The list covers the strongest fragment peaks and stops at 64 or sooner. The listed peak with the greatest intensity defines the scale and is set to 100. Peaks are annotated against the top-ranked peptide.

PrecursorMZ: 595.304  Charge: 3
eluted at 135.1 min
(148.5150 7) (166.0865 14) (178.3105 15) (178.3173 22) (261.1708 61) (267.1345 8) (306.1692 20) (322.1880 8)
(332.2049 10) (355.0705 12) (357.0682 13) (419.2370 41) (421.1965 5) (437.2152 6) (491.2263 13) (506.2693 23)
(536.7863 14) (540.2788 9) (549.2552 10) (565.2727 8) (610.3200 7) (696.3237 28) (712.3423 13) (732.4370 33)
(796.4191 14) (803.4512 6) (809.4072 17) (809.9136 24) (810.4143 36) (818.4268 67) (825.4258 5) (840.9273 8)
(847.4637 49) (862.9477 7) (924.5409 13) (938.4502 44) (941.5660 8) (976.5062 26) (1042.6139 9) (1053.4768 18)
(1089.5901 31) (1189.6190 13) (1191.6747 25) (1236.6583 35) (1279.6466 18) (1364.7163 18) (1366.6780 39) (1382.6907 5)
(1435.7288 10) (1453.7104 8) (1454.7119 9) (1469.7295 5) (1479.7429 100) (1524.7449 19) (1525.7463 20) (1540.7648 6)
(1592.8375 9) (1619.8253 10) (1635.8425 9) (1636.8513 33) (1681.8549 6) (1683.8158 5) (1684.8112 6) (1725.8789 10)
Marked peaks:
- y1 +F, 166.0865
- y2 +R, 322.1880
- y3 +D, 437.2152
- y4 +Q, 565.2727
- y5 +F, 712.3423
- y6 +L, 825.4258
- y11, 1382.6907
- y12 +S, 1469.7295
- y13 +A, 1540.7648
- z2 +RF, 306.1692
- z3 +D, 421.1965
- z4 +Q, 549.2552
- z5 +F, 696.3237
- z6 +L, 809.4072
- z7 +E, 938.4502
- z8 +D, 1053.4768
- z10 +II, 1279.6466
- z11 +S, 1366.6780
- z12 +S, 1453.7104
- z13 +A, 1524.7449
- z14++ +R, 840.9273
- b10++, 536.7863
- b11++ +F, 610.3200
- b14++ +QDR, 809.9136
- c2 +SR, 261.1708
- c3 +A, 332.2049
- c4 +S, 419.2370
- c5 +S, 506.2693
- c7 +II, 732.4370
- c8 +D, 847.4637
- c9 +E, 976.5062
- c10 +L, 1089.5901
- c11 +F, 1236.6583
- c12 +Q, 1364.7163
- c13 +D, 1479.7429
- c14 +R, 1635.8425
- c14++, 818.4268
- z6+H, 810.4143
- z12+H, 1454.7119
- z13+H, 1525.7463
- z14+H, 1681.8549
Possible sequences:
1. SRASSIIDELFQDRF (secure)
Molecular formula: C78H122N22O26
Monoisotopic mass: 1782.8901 Da
From protein: Clusterin (CLU, P10909)
Residues: 181-195
Taxon: Homo sapiens
Measured neutral mass: 1782.890 Da
Order not shown by the fragments: none

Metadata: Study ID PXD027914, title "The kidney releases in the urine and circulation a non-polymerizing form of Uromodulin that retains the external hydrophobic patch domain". Sample from Homo sapiens. Conditions of this sample: method: Orbitrap Fusion Lumos, chymotrypsin digest, EThcD. The peptides result from digestion with chymotrypsin. Frag. method: EThcD.